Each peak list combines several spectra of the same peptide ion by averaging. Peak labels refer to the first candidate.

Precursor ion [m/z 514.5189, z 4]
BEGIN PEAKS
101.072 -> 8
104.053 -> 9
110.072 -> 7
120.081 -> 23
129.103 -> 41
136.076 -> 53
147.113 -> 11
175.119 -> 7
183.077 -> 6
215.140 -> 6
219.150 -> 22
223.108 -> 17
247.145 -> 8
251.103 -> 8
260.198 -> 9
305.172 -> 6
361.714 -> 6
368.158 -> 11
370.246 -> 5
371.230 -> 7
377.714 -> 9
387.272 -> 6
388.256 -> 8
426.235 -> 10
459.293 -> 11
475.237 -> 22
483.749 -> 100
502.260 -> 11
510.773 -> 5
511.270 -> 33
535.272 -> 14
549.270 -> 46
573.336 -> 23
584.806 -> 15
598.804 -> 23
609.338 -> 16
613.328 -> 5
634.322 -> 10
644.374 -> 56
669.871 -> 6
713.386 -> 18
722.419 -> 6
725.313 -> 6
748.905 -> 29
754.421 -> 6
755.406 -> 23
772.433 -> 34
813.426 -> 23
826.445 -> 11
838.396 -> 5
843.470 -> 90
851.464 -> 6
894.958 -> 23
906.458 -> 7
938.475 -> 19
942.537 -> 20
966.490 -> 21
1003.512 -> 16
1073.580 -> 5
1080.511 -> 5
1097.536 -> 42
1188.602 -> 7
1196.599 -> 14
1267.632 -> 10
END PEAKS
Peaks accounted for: imm Q (101.07), imm M (104.05), imm H (110.07), y1-H2O (129.10), y1 (147.11), y2 (260.20), b5++ (305.17), b6++ (361.71), internal ETH (368.16), y3-H2O (370.25), b3 (371.23), y3 (388.26), b7++ (426.24), y4 (459.29), b8-NH3++ (475.24), b8++ (483.75), y5 (573.34), b5 (609.34), y6 (644.37), b6 (722.42), y7-NH3 (755.41), y7 (772.43), y8-NH3 (826.45), y8 (843.47), b7 (851.46), y9 (942.54), b8 (966.49)
ID: KIETHLEDM[Oxidation]VAQANAQLK (very strong, 99%)
Formula: C87H147N25O30S; Calculated monoisotopic mass: 2054.0466 Da; Protein's organism: Escherichia coli; Residues the ladder does not order: K1-E3, T4-H5

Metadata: The sample was sourced from Escherichia coli. Fragmentation by HCD.